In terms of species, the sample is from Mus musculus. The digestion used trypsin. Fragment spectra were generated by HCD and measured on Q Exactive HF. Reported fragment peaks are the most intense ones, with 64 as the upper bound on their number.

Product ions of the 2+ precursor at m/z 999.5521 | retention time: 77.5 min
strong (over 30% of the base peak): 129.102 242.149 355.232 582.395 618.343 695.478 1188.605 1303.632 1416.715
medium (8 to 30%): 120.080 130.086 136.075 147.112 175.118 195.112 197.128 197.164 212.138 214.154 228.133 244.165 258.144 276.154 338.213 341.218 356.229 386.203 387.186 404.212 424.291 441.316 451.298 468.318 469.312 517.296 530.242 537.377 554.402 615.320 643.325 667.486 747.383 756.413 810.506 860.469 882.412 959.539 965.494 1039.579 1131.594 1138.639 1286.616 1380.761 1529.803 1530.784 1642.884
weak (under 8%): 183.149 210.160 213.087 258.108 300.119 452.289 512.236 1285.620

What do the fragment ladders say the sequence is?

The neutral mass is 1997.090 Da for the 2+ precursor at m/z 999.5521.

y ladder as read from the C-terminus, with water plus a proton (19.018) as the base:
y1 147.112: +128.094 = K
y2 276.154: +129.042 = E
y3 404.212: +128.058 = Q
y4 517.296: +113.084 = L/I
y5 618.343: +101.047 = T
y6 747.383: +129.040 = E
y7 860.469: +113.086 = L/I
y8 959.539: +99.070 = V
y10 1131.594: +172.055 = a gap (could be D + G, in either order)
y11 1188.605: +57.011 = G
y12 1303.632: +115.027 = perhaps D
y13 1416.715: +113.083 = L/I
y14 1529.803: +113.088 = L/I
y15 1642.884: +113.081 = L/I
MH+ - last y ion: 355.21 = a gap of unknown composition

b ladder (N-terminus first), start = proton (1.007):
b ion 356.229: +355.222 = a gap of unknown composition
b ion 469.312: +113.083 = L/I
b ion 582.395: +113.083 = L/I
b ion 695.478: +113.083 = L/I
b ion 810.506: +115.028 = perhaps D
b ion 1039.579: +229.073 = a gap (could be D + N, in either order)
b ion 1138.639: +99.060 = V
b ion 1380.761: +242.122 = a gap (could be E + L/I, or K + N, in either order)

Putting the steps together: [gap 355.222]LLL[gap 115.028]G[gap 172.055]VLETLQEK. This is not a full sequence. Read L as L or I.

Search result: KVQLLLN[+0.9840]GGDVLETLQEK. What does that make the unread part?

355.222: KVQ, 355.222 by calculation
115.028: N[+0.9840], 115.027 by calculation
172.055: GD, 172.048 by calculation
Whole peptide: calculated 1997.104 Da, measured 1997.090.

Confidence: near certain
What each peak is: {"y12": 1303.632, "y13": 1416.715, "y11": 1188.605, "b5": 582.395, "internal QL": 242.149, "y1-H2O": 129.102, "b6": 695.478, "y5": 618.343, "internal QLL": 355.232, "y14": 1529.803, "b4": 469.312, "y6": 747.383, "a5": 554.402, "y4": 517.296, "b3": 356.229, "b7": 810.506, "y3": 404.212, "y1": 147.112, "internal VQL": 341.218, "internal VQ": 228.133, "y3-NH3": 387.186, "y15": 1642.884, "y7": 860.469, "y3-H2O": 386.203, "y2": 276.154, "b11": 1138.639, "y10": 1131.594, "y2-H2O": 258.144, "a6": 667.486, "a4": 441.316, "y8": 959.539, "internal QL-CO": 214.154, "y1-NH3": 130.086, "b10": 1039.579, "y12-NH3": 1286.616, "internal QLLL": 468.318, "b13": 1380.761, "b4-H2O": 451.298, "y12-H2O": 1285.620, "internal QE": 258.108, "b2-H2O": 210.160, "b4-NH3": 452.289}